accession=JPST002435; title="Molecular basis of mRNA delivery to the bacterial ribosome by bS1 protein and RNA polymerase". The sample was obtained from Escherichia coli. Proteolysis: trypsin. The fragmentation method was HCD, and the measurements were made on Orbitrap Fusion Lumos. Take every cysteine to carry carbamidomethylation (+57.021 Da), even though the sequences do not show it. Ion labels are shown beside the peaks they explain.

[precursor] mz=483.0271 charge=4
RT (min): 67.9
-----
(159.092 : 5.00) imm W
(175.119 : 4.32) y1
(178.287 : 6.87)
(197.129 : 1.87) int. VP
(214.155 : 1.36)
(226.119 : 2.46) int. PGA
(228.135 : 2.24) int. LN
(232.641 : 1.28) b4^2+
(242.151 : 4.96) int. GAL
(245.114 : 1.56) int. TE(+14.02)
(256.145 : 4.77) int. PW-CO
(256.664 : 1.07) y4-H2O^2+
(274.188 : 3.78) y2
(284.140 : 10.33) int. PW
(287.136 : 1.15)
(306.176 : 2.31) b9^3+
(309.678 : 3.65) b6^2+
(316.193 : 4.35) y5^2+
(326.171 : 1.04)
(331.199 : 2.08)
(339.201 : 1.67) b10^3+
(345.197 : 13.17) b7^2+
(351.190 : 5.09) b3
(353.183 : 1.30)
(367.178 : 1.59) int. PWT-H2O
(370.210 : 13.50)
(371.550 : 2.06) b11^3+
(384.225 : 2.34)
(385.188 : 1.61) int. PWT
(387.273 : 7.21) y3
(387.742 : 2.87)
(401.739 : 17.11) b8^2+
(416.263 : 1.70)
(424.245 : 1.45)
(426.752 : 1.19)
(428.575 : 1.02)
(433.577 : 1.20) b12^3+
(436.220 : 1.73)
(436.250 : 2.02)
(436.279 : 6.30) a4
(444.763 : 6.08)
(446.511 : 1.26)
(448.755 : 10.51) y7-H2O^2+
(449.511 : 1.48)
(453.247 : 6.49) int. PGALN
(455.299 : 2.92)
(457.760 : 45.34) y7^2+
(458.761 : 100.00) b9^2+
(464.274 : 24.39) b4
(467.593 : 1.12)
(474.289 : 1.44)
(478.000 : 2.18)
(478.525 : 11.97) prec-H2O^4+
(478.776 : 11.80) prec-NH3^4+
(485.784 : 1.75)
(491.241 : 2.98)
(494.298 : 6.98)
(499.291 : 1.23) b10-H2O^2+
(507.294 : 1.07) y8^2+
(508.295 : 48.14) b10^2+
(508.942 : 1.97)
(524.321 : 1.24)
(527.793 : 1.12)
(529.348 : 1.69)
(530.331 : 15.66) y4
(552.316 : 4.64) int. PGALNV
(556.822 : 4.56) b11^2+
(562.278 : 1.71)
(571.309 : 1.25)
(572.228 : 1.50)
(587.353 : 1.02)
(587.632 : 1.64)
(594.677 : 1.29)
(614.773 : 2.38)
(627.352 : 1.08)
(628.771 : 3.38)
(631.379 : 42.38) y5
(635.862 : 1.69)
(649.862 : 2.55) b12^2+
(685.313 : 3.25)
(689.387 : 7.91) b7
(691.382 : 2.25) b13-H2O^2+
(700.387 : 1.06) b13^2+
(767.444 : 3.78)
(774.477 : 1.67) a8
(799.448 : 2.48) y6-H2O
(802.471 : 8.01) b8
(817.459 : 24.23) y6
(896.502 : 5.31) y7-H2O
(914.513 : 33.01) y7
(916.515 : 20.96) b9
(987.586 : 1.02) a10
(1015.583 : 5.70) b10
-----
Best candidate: RGHIPGALNVPWTE(+14.02)LVR, 90%
Modified residues: methylation on E14 | Elemental formula: C88H141N27O22 | Precursor mass error: +2.5 ppm | Explained intensity: 85% | Backbone bonds with an ion: 13 of 16 | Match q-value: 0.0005 | Measured neutral mass: 1928.079 Da